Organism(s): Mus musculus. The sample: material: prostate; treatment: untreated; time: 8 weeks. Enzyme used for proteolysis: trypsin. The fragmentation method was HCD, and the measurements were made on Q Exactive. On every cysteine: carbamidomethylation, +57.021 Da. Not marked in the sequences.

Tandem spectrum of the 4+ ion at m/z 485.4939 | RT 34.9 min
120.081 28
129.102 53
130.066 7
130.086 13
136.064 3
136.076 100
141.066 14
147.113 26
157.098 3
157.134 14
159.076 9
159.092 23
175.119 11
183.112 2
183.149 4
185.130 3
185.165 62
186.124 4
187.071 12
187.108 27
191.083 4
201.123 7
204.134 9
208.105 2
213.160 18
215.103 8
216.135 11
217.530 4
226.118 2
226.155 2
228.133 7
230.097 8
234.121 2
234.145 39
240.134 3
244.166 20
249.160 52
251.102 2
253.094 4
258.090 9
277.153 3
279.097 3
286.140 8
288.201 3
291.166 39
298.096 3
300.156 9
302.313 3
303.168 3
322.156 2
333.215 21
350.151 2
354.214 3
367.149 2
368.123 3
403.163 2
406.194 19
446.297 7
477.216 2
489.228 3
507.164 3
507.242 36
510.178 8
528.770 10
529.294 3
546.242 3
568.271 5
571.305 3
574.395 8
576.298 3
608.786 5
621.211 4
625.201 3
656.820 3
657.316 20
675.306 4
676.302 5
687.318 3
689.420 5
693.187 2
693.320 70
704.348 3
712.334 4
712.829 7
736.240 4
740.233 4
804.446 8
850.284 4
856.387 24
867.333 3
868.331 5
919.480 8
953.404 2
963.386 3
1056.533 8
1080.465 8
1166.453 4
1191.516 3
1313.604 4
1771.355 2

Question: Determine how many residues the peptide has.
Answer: Number of residues: 17.

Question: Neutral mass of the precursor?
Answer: The value is 1937.946 Da, the product of (m/z − 1.00728) and 4.

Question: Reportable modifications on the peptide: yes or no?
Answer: Yes, it carries deamidation on N11.

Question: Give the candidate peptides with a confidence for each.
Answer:
* VLADVQPCHDN[Deamidated]DKIVSK [very strong]

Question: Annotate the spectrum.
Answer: a2 (185.165) | y1-18 (129.102) | y2 (234.145) | y1 (147.113) | y3 (333.215) | y11^2+ (657.316) | y10^3+ (406.194) | b2 (213.160) | y1-17 (130.086) | y2-18 (216.135) | y9^2+ (528.770) | internal-LAD (300.156) | y9 (1056.533) | y8 (919.480) | y7 (804.446) | internal-PCHD (510.178) | y5 (574.395) | internal-ADV (286.140) | y12-17^2+ (712.829) | y4 (446.297) | y6 (689.420) | y10^2+ (608.786) | b10^2+ (568.271) | y11 (1313.604) | internal-PCHDN[Deamidated]D (740.233) | y12-18^2+ (712.334) | internal-PCHDN[Deamidated] (625.201) | internal-HDN[Deamidated] (368.123)

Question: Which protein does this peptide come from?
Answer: Mucin-2 (Fcgbpl1, E9PVG8), residues 2453 to 2469.

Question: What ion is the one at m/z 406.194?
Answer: The peak at m/z 406.194 is y10^3+: the last 10 residues (CHDNDKIVSK), charge 3+.

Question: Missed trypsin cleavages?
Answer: 1 in total, after K13.